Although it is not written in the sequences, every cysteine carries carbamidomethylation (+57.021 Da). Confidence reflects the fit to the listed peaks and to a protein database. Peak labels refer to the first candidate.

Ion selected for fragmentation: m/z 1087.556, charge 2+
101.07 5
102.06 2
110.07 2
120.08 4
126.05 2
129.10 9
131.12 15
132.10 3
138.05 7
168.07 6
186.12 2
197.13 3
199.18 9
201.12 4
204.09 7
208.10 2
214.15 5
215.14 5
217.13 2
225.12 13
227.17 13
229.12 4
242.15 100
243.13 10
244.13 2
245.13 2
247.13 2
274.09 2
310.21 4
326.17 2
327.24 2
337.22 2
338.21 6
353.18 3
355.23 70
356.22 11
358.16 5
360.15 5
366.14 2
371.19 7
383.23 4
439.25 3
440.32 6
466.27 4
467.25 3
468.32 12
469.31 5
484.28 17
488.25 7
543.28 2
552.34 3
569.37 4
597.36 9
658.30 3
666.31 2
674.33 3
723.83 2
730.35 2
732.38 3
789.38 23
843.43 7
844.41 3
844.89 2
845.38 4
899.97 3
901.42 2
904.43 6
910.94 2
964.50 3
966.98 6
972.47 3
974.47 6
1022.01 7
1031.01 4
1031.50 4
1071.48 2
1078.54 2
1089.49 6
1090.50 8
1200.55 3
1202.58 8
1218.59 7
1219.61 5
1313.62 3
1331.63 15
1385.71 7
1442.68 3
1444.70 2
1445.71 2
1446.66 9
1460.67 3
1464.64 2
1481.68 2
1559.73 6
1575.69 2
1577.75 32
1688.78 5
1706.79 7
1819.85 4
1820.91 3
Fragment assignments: 132.10 is y1, 247.13 is y2, 732.38 is y6, 904.43 is y8, 1090.50 is y9, 1218.59 is y10, 1577.75 is y13, 789.38 is y13++, 1706.79 is y14, 1819.85 is y15, 966.98 is y16++, 1031.01 is y17++, 242.15 is b2, 355.23 is b3, 468.32 is b4, 597.36 is b5, 1385.71 is b11, 843.43 is b14++, 899.97 is b15++, 964.50 is b16++, 1022.01 is b17++, 229.12 is y2-H2O, 358.16 is y3-H2O, 658.30 is y11-H2O++, 1559.73 is y13-H2O, 1688.78 is y14-H2O, 844.89 is y14-H2O++, 845.38 is y14-NH3++, 225.12 is b2-NH3, 337.22 is b3-H2O, 338.21 is b3-NH3, 214.15 is a2, 327.24 is a3, 440.32 is a4, 569.37 is a5, 1078.54 is prec-H2O++, 186.12 is int(GK), 199.18 is int(LL-CO), 215.14 is int(LE-CO), 217.13 is int(PF-CO), 227.17 is int(LL), 243.13 is int(LE), 244.13 is int(DK), 245.13 is int(PF), 360.15 is int(PFD), 484.28 is int(QLLE), 488.25 is int(PFDK), 674.33 is int(PFDKW), 101.07 is imm. Q, 102.06 is imm. E, 120.08 is imm. F
Candidate: LQLLEPFDKWDGKDLEDL
Assignment confidence: confident, 99%
Mods: none
Elemental formula: C100H152N22O32
Explained intensity: 70%
Protein: Aconitate hydratase, mitochondrial (ACO2, Q99798)
Neutral mass: 2173.097 Da
Residues whose order the peaks leave open: P6-D8, K13-D14

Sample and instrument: Organism: Homo sapiens. The sample: material: ejaculated spermatozoa. MS/MS fragmentation: HCD.